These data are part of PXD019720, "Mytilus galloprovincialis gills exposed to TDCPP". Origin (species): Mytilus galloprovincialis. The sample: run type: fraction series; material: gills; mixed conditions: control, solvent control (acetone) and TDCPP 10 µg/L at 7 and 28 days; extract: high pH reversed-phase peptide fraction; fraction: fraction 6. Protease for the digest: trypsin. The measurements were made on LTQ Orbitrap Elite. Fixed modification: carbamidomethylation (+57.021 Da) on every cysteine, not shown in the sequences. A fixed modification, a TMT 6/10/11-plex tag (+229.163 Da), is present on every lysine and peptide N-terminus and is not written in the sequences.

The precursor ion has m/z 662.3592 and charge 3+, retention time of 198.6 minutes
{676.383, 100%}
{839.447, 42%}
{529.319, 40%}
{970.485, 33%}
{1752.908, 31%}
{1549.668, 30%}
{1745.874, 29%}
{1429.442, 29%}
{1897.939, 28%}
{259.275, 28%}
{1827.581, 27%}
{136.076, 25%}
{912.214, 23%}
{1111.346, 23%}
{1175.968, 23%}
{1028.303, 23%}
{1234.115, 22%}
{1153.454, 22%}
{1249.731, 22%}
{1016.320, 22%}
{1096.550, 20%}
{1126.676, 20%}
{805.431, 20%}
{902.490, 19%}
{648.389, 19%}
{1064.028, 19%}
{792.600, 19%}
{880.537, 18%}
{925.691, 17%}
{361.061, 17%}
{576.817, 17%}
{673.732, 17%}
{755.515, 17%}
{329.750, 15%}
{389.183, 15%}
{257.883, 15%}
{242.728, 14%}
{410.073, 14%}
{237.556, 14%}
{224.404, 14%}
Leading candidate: GIEFYMIPDWQK
Probability correct: 99%
Next best: none close
Modifications: only the fixed ones
Formula: C89[13C]8H143N17[15N]2O23S
Calculated mass: 1984.0534 Da
Error: +1.2 ppm
Explained intensity: 31%
Bonds covered: 6 of 11
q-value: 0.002
Precursor neutral mass: 1984.056 Da
Order not fixed by the main ion series: G1-E3, D9-K12
Peak identities: 805.431 y4; 902.490 y5; 529.319 b3; 676.383 b4; 839.447 b5; 970.485 b6; 648.389 a4; 136.076 imm Y